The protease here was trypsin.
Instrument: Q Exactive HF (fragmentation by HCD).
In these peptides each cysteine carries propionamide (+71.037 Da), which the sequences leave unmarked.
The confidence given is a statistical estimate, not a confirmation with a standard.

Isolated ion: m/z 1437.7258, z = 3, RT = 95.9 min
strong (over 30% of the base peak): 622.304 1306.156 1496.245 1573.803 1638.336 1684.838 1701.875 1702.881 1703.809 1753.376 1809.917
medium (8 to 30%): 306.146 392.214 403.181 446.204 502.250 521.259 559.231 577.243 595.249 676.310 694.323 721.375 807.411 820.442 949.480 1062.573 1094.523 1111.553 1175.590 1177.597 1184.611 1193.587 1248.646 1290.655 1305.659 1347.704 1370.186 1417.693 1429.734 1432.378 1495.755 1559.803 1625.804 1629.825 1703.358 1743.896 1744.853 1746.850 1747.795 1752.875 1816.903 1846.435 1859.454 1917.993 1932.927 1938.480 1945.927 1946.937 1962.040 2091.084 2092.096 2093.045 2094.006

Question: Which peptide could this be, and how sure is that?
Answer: SFAMSAVITEGVKPTLSELEKFEDQPEGIDLEVVTESTGK (prob. 99%)

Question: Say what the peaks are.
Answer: 306.146 [b3]; 392.214 [y4]; 521.259 [y5]; 577.243 [b6-H2O]; 595.249 [b6]; 622.304 [y6]; 676.310 [b7-H2O]; 694.323 [b7]; 721.375 [y7]; 807.411 [b8]; 820.442 [y8]; 949.480 [y9]; 1062.573 [y10]; 1094.523 [b11]; 1175.590 [y21++]; 1177.597 [y11]; 1193.587 [b12]; 1305.659 [b24++]; 1306.156 [b24++ isotope]; 1347.704 [y13]; 1495.755 [y27++]; 1496.245 [y27++ isotope]; 1559.803 [y28++]; 1573.803 [y15]; 1684.838 [y16-NH3]; 1701.875 [y16]; 1702.881 [b17-NH3]; 1743.896 [y32-H2O++]; 1752.875 [y32++]; 1816.903 [y17]; 1945.927 [y18]; 1946.937 [y18 isotope]; 1962.040 [b19]; 2091.084 [b20]; 2092.096 [b20 isotope]